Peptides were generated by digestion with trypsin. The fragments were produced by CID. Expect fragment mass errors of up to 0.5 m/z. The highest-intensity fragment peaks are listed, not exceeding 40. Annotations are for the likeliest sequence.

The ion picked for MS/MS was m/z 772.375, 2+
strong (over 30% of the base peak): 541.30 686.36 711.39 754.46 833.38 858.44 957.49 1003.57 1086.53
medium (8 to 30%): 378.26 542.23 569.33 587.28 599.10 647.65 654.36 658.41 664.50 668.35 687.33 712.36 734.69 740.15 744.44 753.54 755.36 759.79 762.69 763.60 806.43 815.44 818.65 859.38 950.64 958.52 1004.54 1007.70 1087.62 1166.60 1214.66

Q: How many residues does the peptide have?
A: Peptide length = 13 residues.

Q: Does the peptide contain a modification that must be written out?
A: Yes, it carries carbamidomethylation on C11.

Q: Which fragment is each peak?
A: [(378.26, "y_3"), (541.30, "y_4"), (542.23, "y_4 M+1"), (569.33, "b_5-H2O"), (587.28, "b_5"), (654.36, "y_5"), (658.41, "a_6"), (664.50, "y_11²⁺"), (668.35, "b_6-H2O"), (686.36, "b_6"), (687.33, "b_6 M+1"), (711.39, "y_6"), (712.36, "y_6 M+1"), (815.44, "b_7-H2O"), (833.38, "b_7"), (858.44, "y_7"), (859.38, "y_7 M+1"), (957.49, "y_8"), (958.52, "y_8 M+1"), (1003.57, "b_9"), (1004.54, "b_9 M+1"), (1086.53, "y_9"), (1087.62, "y_9 M+1"), (1166.60, "b_10"), (1214.66, "y_10")]

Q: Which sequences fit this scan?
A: SELQEVFGLYC[Carbamidomethyl]AK
How sure: 99%
Not ruled out: -

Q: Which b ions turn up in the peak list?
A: b5, b6, b7, b9 and b10.